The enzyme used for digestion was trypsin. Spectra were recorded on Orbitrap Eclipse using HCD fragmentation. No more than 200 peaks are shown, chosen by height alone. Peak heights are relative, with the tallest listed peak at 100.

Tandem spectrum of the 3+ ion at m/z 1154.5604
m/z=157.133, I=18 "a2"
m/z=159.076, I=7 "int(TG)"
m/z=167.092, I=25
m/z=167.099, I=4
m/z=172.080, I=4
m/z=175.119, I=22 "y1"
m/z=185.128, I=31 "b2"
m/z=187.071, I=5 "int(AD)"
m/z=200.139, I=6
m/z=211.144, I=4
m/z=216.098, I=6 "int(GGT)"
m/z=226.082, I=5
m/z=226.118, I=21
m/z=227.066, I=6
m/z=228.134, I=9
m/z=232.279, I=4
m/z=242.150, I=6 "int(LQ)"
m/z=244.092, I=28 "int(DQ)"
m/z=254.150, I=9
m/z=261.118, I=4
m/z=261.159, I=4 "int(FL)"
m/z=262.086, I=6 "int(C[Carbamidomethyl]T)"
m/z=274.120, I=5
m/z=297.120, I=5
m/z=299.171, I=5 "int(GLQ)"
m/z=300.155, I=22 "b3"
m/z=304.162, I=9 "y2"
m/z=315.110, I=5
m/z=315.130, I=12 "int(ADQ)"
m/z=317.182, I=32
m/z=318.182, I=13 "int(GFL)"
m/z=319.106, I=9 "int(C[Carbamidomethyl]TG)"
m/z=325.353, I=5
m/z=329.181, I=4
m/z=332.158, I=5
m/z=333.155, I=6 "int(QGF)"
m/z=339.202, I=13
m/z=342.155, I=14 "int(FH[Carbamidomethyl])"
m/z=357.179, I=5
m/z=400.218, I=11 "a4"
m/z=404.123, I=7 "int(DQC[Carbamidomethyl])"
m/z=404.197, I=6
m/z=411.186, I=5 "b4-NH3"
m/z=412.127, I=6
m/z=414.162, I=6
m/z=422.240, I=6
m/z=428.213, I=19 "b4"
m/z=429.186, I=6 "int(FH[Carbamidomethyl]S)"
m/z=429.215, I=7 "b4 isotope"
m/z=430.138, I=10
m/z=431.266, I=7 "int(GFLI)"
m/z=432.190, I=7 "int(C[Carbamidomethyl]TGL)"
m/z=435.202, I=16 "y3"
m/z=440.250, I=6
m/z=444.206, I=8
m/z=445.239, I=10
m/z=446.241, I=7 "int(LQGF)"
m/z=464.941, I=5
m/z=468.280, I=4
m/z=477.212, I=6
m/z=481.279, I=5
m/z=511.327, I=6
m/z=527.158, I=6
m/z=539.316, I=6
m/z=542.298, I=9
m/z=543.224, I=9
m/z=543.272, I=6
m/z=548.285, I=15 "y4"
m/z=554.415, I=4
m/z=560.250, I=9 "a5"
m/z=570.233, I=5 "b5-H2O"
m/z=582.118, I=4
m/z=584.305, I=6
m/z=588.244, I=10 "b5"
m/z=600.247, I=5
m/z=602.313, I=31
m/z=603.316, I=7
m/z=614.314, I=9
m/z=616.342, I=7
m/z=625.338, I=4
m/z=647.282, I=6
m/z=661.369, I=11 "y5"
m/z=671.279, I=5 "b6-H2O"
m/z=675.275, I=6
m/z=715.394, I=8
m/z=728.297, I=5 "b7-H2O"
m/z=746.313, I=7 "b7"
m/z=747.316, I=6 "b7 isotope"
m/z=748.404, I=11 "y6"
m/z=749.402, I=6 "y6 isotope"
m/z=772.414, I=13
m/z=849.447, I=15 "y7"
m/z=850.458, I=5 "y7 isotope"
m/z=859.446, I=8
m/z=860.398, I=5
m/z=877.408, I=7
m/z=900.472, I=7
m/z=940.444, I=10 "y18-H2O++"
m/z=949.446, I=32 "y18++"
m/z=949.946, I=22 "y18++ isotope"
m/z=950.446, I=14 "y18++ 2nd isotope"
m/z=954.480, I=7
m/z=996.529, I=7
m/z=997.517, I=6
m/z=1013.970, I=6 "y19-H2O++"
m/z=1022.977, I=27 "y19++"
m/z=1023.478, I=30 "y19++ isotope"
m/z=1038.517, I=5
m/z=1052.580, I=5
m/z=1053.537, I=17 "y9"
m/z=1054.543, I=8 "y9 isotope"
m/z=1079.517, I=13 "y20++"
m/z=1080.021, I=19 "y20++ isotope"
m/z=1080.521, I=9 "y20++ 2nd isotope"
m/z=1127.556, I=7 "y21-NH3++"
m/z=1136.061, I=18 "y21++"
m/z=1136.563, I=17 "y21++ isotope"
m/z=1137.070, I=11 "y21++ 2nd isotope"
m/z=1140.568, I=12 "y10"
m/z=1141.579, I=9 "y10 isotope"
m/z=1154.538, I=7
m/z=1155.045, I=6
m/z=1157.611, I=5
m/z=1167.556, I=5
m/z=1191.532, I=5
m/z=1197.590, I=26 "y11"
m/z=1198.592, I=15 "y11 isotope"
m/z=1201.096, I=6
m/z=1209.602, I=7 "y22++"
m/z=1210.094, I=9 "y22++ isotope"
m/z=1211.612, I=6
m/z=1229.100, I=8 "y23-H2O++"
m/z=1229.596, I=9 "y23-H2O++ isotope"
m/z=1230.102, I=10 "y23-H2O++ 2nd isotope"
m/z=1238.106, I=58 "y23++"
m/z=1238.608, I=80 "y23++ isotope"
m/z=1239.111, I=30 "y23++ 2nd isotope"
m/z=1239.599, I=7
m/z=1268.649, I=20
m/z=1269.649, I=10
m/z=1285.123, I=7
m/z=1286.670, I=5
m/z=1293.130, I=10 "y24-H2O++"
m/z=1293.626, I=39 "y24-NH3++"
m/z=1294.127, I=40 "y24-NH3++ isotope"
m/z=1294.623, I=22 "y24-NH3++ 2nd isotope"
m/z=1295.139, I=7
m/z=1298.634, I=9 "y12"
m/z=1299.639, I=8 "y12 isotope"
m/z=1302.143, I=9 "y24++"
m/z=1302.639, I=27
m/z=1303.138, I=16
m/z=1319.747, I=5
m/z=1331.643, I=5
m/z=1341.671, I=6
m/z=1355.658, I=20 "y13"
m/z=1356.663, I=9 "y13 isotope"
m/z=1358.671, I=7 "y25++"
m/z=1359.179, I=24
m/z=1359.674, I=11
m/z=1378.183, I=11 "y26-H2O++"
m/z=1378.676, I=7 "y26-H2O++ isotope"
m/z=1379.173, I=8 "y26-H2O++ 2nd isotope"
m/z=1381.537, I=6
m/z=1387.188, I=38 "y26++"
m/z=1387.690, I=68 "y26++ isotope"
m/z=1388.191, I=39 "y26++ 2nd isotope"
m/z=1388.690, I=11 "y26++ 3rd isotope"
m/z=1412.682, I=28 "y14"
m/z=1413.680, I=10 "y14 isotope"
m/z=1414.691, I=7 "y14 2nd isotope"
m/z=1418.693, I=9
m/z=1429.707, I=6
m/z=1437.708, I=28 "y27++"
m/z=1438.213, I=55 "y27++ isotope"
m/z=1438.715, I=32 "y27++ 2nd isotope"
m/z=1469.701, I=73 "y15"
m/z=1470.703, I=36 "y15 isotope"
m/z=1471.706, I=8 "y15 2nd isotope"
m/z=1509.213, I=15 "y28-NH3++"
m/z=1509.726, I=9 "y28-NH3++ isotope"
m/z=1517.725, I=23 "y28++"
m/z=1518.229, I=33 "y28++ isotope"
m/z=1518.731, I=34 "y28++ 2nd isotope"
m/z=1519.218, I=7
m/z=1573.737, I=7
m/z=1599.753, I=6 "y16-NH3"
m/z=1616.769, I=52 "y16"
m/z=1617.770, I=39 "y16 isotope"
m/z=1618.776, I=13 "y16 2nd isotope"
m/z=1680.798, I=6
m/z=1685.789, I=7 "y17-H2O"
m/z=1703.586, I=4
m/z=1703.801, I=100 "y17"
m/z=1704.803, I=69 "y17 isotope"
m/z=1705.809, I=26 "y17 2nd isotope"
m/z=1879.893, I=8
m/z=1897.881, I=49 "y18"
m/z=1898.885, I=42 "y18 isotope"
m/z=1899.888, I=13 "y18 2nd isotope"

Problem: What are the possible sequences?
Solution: LADQC[Carbamidomethyl]TGLQGFLIFH[Carbamidomethyl]SFGGGTGSGFTSLLMER
How sure: probable
Alternative assignments: none in contention